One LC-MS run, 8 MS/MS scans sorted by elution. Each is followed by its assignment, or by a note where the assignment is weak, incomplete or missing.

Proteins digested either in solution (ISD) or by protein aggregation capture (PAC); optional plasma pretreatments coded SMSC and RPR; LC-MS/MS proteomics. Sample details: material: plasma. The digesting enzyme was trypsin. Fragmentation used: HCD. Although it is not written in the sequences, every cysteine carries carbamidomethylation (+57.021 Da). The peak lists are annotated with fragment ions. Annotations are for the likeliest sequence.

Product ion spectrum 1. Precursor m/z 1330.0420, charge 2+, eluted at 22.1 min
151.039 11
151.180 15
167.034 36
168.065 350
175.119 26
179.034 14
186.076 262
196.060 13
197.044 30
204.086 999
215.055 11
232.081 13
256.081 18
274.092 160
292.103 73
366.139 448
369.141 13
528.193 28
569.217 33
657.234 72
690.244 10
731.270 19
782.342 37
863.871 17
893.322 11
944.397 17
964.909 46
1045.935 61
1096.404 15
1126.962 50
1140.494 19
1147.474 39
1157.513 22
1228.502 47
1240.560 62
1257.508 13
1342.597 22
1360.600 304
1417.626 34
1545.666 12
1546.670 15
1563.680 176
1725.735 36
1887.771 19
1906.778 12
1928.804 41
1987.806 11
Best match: unidentified

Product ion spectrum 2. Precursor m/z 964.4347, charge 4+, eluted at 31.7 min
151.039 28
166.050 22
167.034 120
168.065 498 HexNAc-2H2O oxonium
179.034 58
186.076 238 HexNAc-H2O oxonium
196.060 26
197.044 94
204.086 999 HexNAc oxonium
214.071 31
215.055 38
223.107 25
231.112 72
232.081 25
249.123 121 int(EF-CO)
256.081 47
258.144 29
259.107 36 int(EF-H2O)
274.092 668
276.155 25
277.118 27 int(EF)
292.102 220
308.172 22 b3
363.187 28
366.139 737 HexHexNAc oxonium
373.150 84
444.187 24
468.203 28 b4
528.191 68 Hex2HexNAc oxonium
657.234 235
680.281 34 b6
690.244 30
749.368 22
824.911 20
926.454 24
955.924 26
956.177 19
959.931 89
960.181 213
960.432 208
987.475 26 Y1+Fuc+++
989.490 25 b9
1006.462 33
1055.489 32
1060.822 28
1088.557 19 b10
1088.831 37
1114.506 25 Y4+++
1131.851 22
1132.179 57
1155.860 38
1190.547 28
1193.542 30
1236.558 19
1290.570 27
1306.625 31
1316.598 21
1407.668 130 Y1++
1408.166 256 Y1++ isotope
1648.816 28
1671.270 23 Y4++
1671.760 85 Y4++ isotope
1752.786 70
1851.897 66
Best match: LGHCPDPVLVNGEFSSSGPVNVSDK plus an N-glycan near 1241 Da; its composition is open, taking the precursor as the M+2 isotope peak
ID confidence: 90%

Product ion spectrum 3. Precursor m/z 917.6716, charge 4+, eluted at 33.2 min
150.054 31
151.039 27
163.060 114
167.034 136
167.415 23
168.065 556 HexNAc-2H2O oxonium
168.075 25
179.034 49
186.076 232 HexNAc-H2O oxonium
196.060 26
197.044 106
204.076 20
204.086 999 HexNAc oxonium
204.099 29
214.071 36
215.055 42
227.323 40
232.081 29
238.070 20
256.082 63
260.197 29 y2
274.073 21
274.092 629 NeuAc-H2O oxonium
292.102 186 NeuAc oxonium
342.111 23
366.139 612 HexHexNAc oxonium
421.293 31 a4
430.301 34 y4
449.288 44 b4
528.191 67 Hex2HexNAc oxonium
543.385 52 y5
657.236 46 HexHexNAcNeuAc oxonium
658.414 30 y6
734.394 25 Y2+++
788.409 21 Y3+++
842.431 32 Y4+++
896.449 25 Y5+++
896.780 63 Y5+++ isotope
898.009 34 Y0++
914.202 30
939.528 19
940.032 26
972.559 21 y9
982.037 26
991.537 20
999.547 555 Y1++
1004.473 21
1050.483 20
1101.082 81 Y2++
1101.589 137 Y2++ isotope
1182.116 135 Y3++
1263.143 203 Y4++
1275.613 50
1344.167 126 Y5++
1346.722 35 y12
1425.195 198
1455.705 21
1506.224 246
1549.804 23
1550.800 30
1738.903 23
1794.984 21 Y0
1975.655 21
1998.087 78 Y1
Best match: VVLHPN[Glycan:HexNAc3Hex6NeuAc1]YSQVDIGLIK
ID confidence: 90%
Monoisotopic mass: 3666.6544 Da | Precursor mass error: +0.8 ppm | Order not fixed by the main ion series: V1-H4, P5-Y7, S8-V10, G13-L14, I15-K16

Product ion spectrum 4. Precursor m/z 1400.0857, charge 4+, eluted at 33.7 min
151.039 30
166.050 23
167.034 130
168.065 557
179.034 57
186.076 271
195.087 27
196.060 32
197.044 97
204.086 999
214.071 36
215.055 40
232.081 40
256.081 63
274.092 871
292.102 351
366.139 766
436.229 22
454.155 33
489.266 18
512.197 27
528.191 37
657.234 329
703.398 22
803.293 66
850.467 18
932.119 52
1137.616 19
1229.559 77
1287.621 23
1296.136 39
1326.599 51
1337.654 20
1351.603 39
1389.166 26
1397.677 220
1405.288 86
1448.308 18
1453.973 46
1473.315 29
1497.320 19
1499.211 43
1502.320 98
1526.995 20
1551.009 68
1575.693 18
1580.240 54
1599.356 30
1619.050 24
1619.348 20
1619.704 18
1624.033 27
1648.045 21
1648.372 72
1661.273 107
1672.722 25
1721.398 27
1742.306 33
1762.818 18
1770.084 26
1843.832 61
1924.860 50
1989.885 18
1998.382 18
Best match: no reliable match

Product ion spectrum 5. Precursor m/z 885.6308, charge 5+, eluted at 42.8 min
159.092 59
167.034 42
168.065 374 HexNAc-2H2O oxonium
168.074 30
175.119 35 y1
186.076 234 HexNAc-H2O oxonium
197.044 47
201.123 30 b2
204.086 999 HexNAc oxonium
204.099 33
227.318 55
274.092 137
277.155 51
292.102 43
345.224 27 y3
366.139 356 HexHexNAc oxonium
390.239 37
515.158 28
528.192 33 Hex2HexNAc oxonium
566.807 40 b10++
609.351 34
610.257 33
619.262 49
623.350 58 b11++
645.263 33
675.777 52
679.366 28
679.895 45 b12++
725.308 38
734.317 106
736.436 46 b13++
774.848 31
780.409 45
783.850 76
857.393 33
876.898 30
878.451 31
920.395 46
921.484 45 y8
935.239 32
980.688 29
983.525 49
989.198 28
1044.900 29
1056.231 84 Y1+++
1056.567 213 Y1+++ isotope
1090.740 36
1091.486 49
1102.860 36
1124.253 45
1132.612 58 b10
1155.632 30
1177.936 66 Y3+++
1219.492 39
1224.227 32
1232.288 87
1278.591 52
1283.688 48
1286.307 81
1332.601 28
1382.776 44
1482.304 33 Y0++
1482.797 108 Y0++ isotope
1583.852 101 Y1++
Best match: LSLHRPALEDLLLGSEANLTCTLTGLR with an N-glycan of about 1461 Da, composition not settled
ID confidence: 90%

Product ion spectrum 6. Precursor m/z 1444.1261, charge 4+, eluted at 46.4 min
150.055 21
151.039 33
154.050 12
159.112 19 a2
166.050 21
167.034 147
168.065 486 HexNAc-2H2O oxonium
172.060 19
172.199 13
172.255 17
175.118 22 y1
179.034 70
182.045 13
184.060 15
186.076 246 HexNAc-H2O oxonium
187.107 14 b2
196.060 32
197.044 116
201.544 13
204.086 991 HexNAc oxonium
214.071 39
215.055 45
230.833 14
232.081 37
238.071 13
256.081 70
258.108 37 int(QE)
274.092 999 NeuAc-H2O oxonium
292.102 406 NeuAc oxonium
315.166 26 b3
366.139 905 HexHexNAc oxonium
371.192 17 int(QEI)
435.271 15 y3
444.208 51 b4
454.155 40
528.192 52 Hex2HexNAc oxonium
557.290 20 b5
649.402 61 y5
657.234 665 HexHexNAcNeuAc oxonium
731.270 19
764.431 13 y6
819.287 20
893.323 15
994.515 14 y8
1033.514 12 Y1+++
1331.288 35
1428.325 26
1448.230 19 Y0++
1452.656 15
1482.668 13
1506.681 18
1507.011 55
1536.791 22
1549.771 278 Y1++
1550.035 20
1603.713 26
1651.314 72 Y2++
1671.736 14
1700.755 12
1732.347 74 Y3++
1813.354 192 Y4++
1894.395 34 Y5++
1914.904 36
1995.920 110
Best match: SVQEIQATFFYFTPNKTEDTIFLR plus an N-glycan near 2878 Da; its composition is open
ID confidence: 90%

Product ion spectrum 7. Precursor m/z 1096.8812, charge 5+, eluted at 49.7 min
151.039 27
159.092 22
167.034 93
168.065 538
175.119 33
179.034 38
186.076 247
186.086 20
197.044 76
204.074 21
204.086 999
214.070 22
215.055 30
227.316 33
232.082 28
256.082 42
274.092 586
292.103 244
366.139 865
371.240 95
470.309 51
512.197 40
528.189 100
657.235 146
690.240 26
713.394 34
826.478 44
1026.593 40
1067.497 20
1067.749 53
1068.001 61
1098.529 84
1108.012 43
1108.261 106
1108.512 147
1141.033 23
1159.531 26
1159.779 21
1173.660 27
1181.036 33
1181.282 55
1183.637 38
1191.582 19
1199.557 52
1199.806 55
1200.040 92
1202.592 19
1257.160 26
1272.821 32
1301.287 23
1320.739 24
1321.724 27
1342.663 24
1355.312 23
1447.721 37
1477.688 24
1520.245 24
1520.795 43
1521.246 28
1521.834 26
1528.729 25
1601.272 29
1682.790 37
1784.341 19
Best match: no peptide assigned

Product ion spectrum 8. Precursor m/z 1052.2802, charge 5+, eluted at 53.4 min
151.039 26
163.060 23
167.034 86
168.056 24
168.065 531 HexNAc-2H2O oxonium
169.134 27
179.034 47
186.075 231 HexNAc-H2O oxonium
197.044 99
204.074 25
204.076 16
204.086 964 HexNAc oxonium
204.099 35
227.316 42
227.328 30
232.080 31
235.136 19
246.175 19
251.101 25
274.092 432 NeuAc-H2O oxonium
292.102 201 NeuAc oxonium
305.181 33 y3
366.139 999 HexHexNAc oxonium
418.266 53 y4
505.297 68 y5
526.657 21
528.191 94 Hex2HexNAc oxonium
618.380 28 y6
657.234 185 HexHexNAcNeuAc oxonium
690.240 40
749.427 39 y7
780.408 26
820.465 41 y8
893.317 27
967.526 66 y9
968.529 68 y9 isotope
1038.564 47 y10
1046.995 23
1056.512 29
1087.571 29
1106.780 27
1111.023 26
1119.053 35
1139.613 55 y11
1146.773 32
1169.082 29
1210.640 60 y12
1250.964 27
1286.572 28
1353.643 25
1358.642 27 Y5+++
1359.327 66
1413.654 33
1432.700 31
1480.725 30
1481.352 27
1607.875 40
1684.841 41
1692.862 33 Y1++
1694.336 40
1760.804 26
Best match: QLAHQSN[Glycan:HexNAc4Hex6NeuAc1]STNIFFSPVSIATAFAMLSLGTK
ID confidence: 90%
Monoisotopic mass: 5256.3576 Da | Precursor mass error: +1.3 ppm | Order not fixed by the main ion series: Q1-I18, G28-K30